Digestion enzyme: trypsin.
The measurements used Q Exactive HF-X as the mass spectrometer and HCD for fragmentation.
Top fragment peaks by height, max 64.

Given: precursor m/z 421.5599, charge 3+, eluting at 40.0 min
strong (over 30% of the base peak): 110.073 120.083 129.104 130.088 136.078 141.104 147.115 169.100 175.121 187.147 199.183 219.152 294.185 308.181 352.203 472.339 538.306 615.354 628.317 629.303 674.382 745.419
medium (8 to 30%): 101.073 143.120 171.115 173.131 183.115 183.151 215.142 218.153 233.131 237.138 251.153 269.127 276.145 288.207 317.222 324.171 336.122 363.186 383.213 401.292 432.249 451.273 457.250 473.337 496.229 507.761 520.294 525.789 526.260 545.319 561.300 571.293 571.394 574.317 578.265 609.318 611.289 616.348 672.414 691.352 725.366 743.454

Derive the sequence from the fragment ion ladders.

The precursor at m/z 421.5599 with charge 3+ has a neutral mass of 1261.658 Da.

Reading from the C-terminal end, the y series starts at water plus a proton (19.018):
y1 147.115: +128.097 = K
y2 294.185: +147.070 = F
y3 457.250: +163.065 = Y
y4 571.293: +114.043 = N
y5 628.317: +57.024 = G
y6 725.366: +97.049 = P
Delta mass, final y ion to intact peptide (MH+): 537.30 = a gap, not read here

b ions: N-terminus first, starting mass one proton (1.007):
b2 215.142: +214.135 = a gap that fits L/I + T (order open)
b3 352.203: +137.061 = H
b4 451.273: +99.070 = V
b5 538.306: +87.033 = S

Sequence with mass gaps: [gap 214.135]HVSPGNYFK.

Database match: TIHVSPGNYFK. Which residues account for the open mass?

Gap 214.135 -> TI (214.132)
The whole peptide comes to 1261.646 Da, against 1261.658 measured.

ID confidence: 99%
Fragment assignments: 147.115 -> y1 | 294.185 -> y2 | 457.250 -> y3 | 571.293 -> y4 | 628.317 -> y5 | 725.366 -> y6 | 363.186 -> y6^2+ | 215.142 -> b2 | 352.203 -> b3 | 451.273 -> b4 | 538.306 -> b5 | 129.104 -> y1-H2O | 130.088 -> y1-NH3 | 611.289 -> y5-NH3 | 520.294 -> b5-H2O | 187.147 -> a2 | 269.127 -> internal-PGN | 324.171 -> internal-HVS | 110.073 -> immonium H | 120.083 -> immonium F | 136.078 -> immonium Y